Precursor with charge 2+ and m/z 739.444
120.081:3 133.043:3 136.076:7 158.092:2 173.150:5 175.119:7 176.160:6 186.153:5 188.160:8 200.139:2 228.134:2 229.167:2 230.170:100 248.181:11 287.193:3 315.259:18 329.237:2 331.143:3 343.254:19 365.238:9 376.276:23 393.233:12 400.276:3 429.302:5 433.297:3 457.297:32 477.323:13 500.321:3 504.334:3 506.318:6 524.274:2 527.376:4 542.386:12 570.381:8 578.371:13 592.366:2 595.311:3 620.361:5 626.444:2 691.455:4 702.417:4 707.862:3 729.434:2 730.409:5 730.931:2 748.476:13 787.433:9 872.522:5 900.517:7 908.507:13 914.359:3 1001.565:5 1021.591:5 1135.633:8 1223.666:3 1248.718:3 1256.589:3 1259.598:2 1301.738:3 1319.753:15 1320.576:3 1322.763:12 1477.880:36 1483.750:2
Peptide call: [TMT6plex]-INIC[Carbamidomethyl]GLTTK[TMT6plex]
Confidence: 99%
Modified residues: a TMT 6/10/11-plex tag on the N-terminus, carbamidomethylation on C4 and a TMT 6/10/11-plex tag on K9 | Monoisotopic mass: 1476.8740 Da | Intensity explained: 68% | Backbone bonds with an ion: 8 of 8 | Measured neutral mass: 1476.873 Da | Order taken from the database: none
Marked peaks: {"y(1)": 376.276, "y(2)": 477.323, "y(3)": 578.371, "y(4)": 691.455, "y(5)": 748.476, "y(6)": 908.507, "y(7)": 1021.591, "y(8)": 1135.633, "b(1)": 343.254, "b(2)": 457.297, "b(3)": 570.381, "b(4)": 730.409, "b(5)": 787.433, "b(6)": 900.517, "b(7)": 1001.565, "a(1)": 315.259, "a(2)": 429.302, "a(3)": 542.386, "a(4)": 702.417, "a(6)": 872.522, "precursor-NH3^2": 730.931, "precursor": 1477.880, "internal-IC[Carbamidomethyl]G": 331.143, "immonium C(cam)": 133.043, "tag ion": 230.170}

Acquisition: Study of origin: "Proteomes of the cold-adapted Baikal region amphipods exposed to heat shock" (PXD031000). The sample: organism: Eulimnogammarus cyaneus; material: whole body; mixed conditions: heat shock (24.6 °C, 24 h), control 6 °C before and after exposition, pooled reference. Proteolysis was carried out with trypsin. Tandem mass spectra were obtained on Q Exactive. Where isotope peaks gave a fragment's charge, it was converted to its singly charged m/z.